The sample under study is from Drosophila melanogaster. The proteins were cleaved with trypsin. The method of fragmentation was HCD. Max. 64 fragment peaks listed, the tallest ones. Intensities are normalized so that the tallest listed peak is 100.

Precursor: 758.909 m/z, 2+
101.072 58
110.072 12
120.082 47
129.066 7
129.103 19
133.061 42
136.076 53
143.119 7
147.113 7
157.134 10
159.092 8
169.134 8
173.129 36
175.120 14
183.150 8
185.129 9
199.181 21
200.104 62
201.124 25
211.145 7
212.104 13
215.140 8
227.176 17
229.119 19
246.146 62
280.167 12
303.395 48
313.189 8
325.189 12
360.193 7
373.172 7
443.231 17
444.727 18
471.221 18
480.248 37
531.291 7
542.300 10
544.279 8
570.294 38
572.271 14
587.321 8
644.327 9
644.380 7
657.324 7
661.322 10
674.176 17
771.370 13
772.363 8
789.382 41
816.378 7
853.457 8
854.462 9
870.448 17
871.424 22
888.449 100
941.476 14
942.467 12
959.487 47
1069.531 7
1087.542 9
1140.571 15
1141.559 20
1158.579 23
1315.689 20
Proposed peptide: QPVYVSDVAQAIIN 0.99
Modifications: none
Formula: C68H109N17O22
Theoretical neutral mass: 1515.7933 Da
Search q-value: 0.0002
Order not shown by the fragments: Q1-V3, Y4-V5, S6-D7
Interpreted peaks:
a1	101.07
y1	133.06
Imm-Y	136.08
internal AI-CO	157.13
internal AI	185.13
internal II-CO	199.18
internal AQ	200.10
internal II	227.18
y2-NH3	229.12
y2	246.15
internal QAI	313.19
b3	325.19
internal PVY	360.19
internal SDVA	373.17
b4-NH3	471.22
b5-NH3	570.29
b5	587.32
b6-NH3	657.32
internal PVYVSD	661.32
b7-H2O	771.37
b7	789.38
b8-NH3	871.42
b8	888.45
b9-H2O	941.48
b9-NH3	942.47
b9	959.49
b10-H2O	1069.53
b10	1087.54
b11-H2O	1140.57
b11-NH3	1141.56
b11	1158.58